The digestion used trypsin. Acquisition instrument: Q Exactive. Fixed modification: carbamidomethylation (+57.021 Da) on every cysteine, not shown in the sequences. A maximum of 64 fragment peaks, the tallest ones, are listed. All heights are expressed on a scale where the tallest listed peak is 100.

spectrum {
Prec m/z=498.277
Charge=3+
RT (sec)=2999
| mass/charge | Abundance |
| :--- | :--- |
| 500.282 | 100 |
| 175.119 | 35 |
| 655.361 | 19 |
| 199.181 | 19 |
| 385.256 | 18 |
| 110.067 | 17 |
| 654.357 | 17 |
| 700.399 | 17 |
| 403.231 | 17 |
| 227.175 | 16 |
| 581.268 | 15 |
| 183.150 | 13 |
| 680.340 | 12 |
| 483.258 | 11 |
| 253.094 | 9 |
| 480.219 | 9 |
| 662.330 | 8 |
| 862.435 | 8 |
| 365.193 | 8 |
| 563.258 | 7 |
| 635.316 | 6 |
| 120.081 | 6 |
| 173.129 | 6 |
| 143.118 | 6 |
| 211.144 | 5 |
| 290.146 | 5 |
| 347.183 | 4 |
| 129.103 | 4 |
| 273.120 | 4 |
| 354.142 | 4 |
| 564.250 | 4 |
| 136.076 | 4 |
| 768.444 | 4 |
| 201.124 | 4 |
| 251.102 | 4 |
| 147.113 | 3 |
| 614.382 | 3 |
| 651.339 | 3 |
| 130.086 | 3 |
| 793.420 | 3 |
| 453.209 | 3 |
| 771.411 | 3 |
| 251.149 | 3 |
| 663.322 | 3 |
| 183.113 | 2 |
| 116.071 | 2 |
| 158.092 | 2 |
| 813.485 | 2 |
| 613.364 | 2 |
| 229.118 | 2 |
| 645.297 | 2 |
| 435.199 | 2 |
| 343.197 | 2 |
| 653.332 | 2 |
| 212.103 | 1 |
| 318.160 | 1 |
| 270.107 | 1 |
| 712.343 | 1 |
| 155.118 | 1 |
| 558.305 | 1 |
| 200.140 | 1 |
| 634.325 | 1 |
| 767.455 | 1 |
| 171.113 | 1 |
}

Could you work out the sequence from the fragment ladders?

Precursor at m/z 498.277 and 3+, hence neutral mass 1491.809 Da.

y series, C-terminal residue first, counted from water plus a proton (19.018):
y1 175.119: +156.101 = R
y2 290.146: +115.027 = D
y3 403.231: +113.085 = L/I
y4 500.282: +97.051 = P
y5 613.364: +113.082 = L/I
y6 700.399: +87.035 = S
y7 813.485: +113.086 = L/I
Taking the last y ion from MH+ leaves 679.33 = a stretch that the mass alone does not identify

Reading from the N-terminal end, the b series starts at a proton (1.007):
b(n) 365.193: +364.186 = a stretch that the mass alone does not identify
b(n) 480.219: +115.026 = D
b(n) 581.268: +101.049 = T
b(n) 680.340: +99.072 = V
b(n) 793.420: +113.080 = L/I

From these steps alone: [364.186]DTVLSLPLDR. Read L as L or I.

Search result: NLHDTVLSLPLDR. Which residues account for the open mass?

Gap 364.186 -> NLH (364.186)
Peptide mass: 1491.805 Da (calculated).

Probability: 0.99
Peak identities:
158.092: y1-NH3
173.129: internal TV-CO
175.119: y1
183.113: internal TV-H2O
183.150: internal LP-CO
200.140: a2
201.124: internal TV
211.144: internal LP
229.118: internal LD
251.149: internal LH
253.094: internal HD
273.120: y2-NH3
290.146: y2
347.183: b3-H2O
354.142: internal HDT
365.193: b3
403.231: y3
453.209: internal HDTV
480.219: b4
483.258: y4-NH3
500.282: y4
563.258: b5-H2O
581.268: b5
613.364: y5
651.339: b12-NH3²⁺
662.330: b6-H2O
680.340: b6
700.399: y6
793.420: b7
813.485: y7
862.435: b8-H2O